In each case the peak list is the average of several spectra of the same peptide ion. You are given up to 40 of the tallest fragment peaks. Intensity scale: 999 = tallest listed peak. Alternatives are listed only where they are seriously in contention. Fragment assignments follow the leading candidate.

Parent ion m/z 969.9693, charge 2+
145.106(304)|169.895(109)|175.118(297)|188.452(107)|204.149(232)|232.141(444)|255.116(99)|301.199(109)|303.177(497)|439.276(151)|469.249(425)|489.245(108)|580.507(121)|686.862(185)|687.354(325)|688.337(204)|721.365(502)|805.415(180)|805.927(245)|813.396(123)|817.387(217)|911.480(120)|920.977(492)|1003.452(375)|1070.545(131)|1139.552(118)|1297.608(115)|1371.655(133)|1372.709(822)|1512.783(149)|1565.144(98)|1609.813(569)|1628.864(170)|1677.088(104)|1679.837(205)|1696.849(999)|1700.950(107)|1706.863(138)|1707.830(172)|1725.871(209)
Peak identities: 175.118 y1 +R, 303.177 y2 +Q, 489.245 y4 +GE, 688.337 y6 +QA, 817.387 y7 +E, 1003.452 y8 +W, 1372.709 y10 +PK(+144.10), 686.862 y10^2+, 1707.830 y13 +PAS(+79.97), 232.141 b1 +(+144.10)-S, 721.365 y11-H3PO4^2+, 1512.783 y12-H3PO4, 1609.813 y13-H3PO4, 805.415 y13-H3PO4^2+, 469.249 b4-H3PO4, 204.149 a1, 301.199 a2, 920.977 precursor-H3PO4^2+, 145.106 whole tag, 805.927 y13-H3PO4^2+ M+1
Top hit: (+144.10)-SPAS(+79.97)PK(+144.10)WEQAGEQR
Confidence: 0.99
Chemical formula: C75[13C]6H128N23[15N]2O28P
Share of listed intensity explained: 64%

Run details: This one is from Mus musculus. Peptides were fragmented with HCD.